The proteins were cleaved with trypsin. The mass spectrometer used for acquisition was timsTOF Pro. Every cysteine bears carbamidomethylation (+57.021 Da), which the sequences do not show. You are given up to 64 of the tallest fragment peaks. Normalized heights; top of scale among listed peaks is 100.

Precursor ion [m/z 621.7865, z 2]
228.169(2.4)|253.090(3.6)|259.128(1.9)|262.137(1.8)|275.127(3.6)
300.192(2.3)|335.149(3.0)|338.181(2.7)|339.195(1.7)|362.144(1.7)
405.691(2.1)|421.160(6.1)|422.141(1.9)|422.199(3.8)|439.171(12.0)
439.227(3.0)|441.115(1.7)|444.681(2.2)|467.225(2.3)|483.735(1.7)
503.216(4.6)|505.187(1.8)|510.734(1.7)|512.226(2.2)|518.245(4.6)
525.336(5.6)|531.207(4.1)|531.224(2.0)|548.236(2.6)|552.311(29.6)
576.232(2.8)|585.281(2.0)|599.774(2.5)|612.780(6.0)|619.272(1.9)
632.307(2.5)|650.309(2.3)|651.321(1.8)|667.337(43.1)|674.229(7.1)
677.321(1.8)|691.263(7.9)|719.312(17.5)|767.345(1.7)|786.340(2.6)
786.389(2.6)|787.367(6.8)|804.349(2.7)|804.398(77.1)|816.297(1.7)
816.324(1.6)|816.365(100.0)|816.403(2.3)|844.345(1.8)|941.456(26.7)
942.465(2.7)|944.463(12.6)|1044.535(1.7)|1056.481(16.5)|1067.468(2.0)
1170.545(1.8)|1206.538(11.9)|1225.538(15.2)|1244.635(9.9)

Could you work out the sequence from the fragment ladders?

The neutral mass calculated from the precursor m/z 621.7865 and charge 2+ is 1241.558 Da.

The y series is read from the C-terminus and starts from water plus a proton (19.018):
y2 338.181: +319.163 = possibly R + Y
y3 439.227: +101.046 = T
y4 552.311: +113.084 = L/I
y5 667.337: +115.026 = D
y6 804.398: +137.061 = H
y7 941.456: +137.058 = H
y8 1056.481: +115.025 = D
From the last y ion up to MH+: 186.08 = W

Reading the b ions from the N-terminus, with a proton (1.007) as the start:
b ion 439.171: +438.164 = residues not identified by this step
b ion 576.232: +137.061 = H
b ion 691.263: +115.031 = D
b ion 804.349: +113.086 = L/I
Gap from the last b ion to MH+ - H2O: 420.21 = residues not identified by this step

Combined: WDHHDLT[gap 319.163]. These steps give only the mass of each gap. Read L as L or I.

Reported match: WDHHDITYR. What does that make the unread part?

319.163 = YR (calculated 319.164)
Peptide mass: 1241.558 Da (calculated).

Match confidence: very strong, 99%
Fragment matches: 275.127 -> internal-HH; 338.181 -> y2; 421.160 -> b3-H2O; 422.199 -> y3-NH3; 439.171 -> b3; 439.227 -> y3; 467.225 -> internal-HDIT; 548.236 -> a4; 552.311 -> y4; 576.232 -> b4; 612.780 -> precursor-H2O²⁺; 650.309 -> y5-NH3; 667.337 -> y5; 691.263 -> b5; 786.389 -> y6-H2O; 787.367 -> y6-NH3; 804.349 -> b6; 804.398 -> y6; 941.456 -> y7; 942.465 -> y7 13C; 1056.481 -> y8
Probable second peptide in the scan: SLVKPPSAECR, charge 2, m/z 622.33; its peaks: 300.192 -> b3; 335.149 -> y2; 525.336 -> b5; 719.312 -> y6; 816.365 -> y7; 944.463 -> y8